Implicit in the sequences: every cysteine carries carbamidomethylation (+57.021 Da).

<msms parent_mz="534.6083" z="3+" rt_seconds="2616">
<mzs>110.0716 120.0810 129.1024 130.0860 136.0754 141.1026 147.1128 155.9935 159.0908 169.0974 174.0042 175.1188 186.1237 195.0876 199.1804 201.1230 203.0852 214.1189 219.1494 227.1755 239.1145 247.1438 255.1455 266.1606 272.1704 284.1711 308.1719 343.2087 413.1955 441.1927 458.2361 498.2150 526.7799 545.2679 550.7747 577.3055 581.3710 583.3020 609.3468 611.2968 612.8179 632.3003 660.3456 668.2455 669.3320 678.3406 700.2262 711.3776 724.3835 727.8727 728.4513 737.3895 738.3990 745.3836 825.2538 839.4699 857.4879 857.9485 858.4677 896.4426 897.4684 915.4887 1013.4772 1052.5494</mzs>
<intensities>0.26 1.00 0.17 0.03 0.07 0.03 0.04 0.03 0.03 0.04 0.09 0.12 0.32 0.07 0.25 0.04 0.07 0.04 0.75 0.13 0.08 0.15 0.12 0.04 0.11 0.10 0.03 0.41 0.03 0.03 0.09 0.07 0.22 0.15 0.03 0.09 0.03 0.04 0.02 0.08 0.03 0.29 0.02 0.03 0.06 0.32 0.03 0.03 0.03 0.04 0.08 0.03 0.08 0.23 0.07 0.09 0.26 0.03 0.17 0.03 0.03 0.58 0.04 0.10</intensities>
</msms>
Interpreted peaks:
y1 175.1188
y2 272.1704
y3 343.2087
y4 458.2361
y5 545.2679
y6 632.3003
y7 745.3836
y8 858.4677
y9 915.4887
y10 1052.5494
y10²⁺ 526.7799
y11²⁺ 577.3055
y12²⁺ 612.8179
y13²⁺ 678.3406
y14²⁺ 727.8727
b2 247.1438
y2-NH3 255.1455
y13-H2O²⁺ 669.3320
a2 219.1494
int. AP-CO 141.1026
int. AP 169.0974
int. HG 195.0876
int. LL-CO 199.1804
int. LS 201.1230
int. MA 203.0852
int. LL 227.1755
int. TH 239.1145
int. HGL 308.1719
int. MATH 441.1927
imm. H 110.0716
imm. F 120.0810
Best match: FVMATHGLLSSDAPR - near certain
Elemental formula: C70H112N20O21S
Share of listed intensity explained: 74%
Protein match: Phosphoribosyl pyrophosphate synthase-associated protein 2 (PRPSAP2, O60256)
Protein's organism: Homo sapiens
Neutral mass: 1600.803 Da
Order not shown by the fragments: none

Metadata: The sample analysed here came from Homo sapiens. Fragmentation method: HCD.